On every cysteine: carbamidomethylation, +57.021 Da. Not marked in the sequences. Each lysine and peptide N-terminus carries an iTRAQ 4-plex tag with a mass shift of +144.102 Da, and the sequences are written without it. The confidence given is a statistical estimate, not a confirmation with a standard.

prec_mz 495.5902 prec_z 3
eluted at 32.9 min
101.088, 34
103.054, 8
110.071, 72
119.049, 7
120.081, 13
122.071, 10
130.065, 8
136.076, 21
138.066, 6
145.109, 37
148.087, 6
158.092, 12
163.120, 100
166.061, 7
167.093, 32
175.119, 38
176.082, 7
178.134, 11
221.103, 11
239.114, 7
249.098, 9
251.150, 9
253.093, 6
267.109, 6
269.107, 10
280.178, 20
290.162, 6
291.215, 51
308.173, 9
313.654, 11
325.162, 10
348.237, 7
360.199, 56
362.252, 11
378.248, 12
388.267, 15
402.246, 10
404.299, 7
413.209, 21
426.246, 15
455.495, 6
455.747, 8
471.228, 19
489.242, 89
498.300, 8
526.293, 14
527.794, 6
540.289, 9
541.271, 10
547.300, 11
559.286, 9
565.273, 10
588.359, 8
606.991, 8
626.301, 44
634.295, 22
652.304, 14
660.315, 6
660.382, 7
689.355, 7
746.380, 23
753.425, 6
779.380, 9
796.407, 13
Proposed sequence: MHLYGLHEGQR (prob. 0.99)
Cleavages seen: 8 of 10; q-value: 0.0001; Organism: Homo sapiens; Neutral mass: 1483.749 Da; Residues the ladder does not order: M1-H2, G9-Q10
Ion assignments: 175.119 y1; 360.199 y3; 489.242 y4; 626.301 y5; 313.654 y5^2+; 796.407 y7; 413.209 b2; 526.293 b3; 689.355 b4; 746.380 b5; 158.092 y1-NH3; 471.228 y4-H2O; 779.380 y7-NH3; 498.300 a3; 239.114 int HE-CO; 249.098 int HE-H2O; 251.150 int HL; 267.109 int HE; 308.173 int GLH; 110.071 imm H; 136.076 imm Y; 145.109 whole tag

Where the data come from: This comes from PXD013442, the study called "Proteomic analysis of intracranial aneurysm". Organism(s): Homo sapiens. Proteins were digested with trypsin. The mass spectrometer used was LTQ Orbitrap, with HCD as the fragmentation method.